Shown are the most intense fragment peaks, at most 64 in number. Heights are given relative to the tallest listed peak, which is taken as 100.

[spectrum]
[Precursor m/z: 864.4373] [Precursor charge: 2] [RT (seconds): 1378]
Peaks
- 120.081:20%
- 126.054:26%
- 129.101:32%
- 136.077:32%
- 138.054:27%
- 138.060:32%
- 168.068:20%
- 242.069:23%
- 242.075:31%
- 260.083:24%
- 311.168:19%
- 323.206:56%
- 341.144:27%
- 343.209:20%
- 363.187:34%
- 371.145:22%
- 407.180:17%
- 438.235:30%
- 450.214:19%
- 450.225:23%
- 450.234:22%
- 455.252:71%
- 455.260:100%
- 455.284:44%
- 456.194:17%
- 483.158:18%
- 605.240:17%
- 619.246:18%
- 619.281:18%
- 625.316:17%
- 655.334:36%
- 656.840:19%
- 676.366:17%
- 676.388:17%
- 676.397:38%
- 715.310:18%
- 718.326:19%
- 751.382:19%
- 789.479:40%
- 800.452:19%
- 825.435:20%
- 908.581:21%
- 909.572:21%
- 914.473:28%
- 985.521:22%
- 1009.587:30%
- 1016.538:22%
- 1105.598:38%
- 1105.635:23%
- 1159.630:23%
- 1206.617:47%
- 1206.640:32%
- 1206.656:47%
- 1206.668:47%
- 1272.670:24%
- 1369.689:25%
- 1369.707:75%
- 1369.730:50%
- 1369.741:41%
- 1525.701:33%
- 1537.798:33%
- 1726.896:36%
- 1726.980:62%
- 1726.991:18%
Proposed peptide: DGSVYTTNTILLSSEK
Conf.: 99%
PTMs: none
Monoisotopic mass: 1726.8625 Da
Explained intensity: 23%
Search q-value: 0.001
Protein match: Desmocollin-2 (DSC2, Q02487)
Protein's organism: Homo sapiens
Measured neutral mass: 1726.860 Da
Residues the ladder does not order: D1-S3, T7-T9, S14-K16
Explained peaks: 1369.730 (y12), 1206.656 (y11), 789.479 (y7), 1105.598 (y10), 363.187 (y3), 1537.798 (y14-H2O), 136.077 (Y immonium), 129.101 (y1-H2O), 242.075 (b3-H2O), 341.144 (b4-H2O), 260.083 (b3), 450.214 (y4), 676.366 (y12-H2O++), 676.388 (y6)

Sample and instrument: Sample: Homo sapiens. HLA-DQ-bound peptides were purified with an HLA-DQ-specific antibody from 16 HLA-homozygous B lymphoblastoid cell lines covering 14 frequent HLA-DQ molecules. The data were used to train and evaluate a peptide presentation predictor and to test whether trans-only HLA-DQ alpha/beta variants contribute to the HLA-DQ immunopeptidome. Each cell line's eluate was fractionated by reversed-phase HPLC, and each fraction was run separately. Sample preparation did not include digestion with a protease. Analysis was carried out on TripleTOF 5600.